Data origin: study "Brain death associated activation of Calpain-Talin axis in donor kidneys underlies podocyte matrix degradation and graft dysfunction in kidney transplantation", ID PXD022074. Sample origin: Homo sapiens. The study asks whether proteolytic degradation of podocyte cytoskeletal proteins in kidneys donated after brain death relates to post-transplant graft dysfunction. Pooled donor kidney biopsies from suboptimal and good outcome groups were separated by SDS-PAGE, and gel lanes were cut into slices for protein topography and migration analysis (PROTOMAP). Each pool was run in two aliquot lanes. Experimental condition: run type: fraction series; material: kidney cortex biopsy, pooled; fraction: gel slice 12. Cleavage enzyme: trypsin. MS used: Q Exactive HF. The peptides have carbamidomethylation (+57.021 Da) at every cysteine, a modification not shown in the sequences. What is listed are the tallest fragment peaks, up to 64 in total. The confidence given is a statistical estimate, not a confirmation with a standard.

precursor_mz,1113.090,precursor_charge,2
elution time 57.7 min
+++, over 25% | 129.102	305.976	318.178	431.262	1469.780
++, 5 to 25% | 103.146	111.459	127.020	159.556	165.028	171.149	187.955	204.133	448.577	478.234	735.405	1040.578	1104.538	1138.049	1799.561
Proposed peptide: VVGGEDAKPGQFPWQVVLNGK
Reliability: 0.90
Not ruled out: none close
Modified residues: none; Elemental formula: C102H157N27O29; Explained intensity: 54%; Organism: Homo sapiens; Precursor neutral mass: 2224.165 Da
Peak labels: 1469.780: y13 | 431.262: y4 | 129.102: y1-H2O | 318.178: y3 | 735.405: y13++ | 1040.578: y9 | 204.133: y2 | 171.149: a2